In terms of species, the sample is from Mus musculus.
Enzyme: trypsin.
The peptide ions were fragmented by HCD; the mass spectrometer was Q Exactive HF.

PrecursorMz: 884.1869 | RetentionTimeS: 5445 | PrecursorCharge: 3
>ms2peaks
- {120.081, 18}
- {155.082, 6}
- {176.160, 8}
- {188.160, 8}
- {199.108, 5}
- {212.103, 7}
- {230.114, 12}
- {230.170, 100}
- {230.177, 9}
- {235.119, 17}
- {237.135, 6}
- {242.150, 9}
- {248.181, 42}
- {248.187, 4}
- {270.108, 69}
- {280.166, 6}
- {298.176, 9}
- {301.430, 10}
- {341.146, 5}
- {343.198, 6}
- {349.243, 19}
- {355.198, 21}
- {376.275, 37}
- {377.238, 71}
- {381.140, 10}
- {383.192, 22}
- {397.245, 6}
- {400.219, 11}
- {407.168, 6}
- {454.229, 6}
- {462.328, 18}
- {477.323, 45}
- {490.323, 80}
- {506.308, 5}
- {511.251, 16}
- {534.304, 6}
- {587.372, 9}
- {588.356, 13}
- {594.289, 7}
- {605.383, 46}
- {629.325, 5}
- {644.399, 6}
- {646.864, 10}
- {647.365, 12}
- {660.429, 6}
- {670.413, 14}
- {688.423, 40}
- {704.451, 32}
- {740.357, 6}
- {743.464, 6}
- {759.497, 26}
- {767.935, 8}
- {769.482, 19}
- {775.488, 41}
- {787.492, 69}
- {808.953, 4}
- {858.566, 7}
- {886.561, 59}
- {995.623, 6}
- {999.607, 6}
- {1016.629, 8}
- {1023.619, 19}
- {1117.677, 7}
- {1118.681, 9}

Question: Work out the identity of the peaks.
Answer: y1 +K(tmt) at 376.275, y2 +T at 477.323, y3 +Q at 605.383, y4 +V at 704.451, y5 +A at 775.488, y7 +QL at 1016.629, y8 +T at 1117.677, b1 +(tmt)-F at 377.238, b2 +L at 490.323, b3 +P at 587.372, b4 +T at 688.423, b5 +V at 787.492, b6 +V at 886.561, b7 +H at 1023.619, b10^2+ +PGD at 646.864, y3-NH3 at 588.356, y7-NH3 at 999.607, b4-H2O at 670.413, b5-H2O at 769.482, b13-H2O^2+ at 808.953, a1 at 349.243, a2 at 462.328, a4 at 660.429, a5 at 759.497, a6 at 858.566, a7 at 995.623, internal PG at 155.082, internal PT at 199.108, internal QT-H2O at 212.103, internal QT at 230.114, internal HP at 235.119, internal VH at 237.135, internal LQ at 242.150, internal PGD at 270.108, internal PTV-H2O at 280.166, internal PTV at 298.176, internal LQT at 343.198, internal PGDL at 383.192, internal PTVV at 397.245, internal AVQT at 400.219, internal HPGD at 407.168, internal PGDLQ at 511.251, internal PTVVH at 534.304, immonium F at 120.081, intact tag at 230.170, b10^2+ iso1 at 647.365, y8 iso1 at 1118.681

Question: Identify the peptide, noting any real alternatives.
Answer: (tmt)-FLPTVVHPGDLQTQLAVQTK(tmt)
Probability: 99%

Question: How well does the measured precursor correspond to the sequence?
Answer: Error in ppm: +4.9 (calculated m/z 884.1826).

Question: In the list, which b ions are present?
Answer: b1, b2, b3, b4, b5, b6, b7 and b10.

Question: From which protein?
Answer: AP-2 complex subunit alpha-1 (Ap2a1, P17426), residues 791 to 810.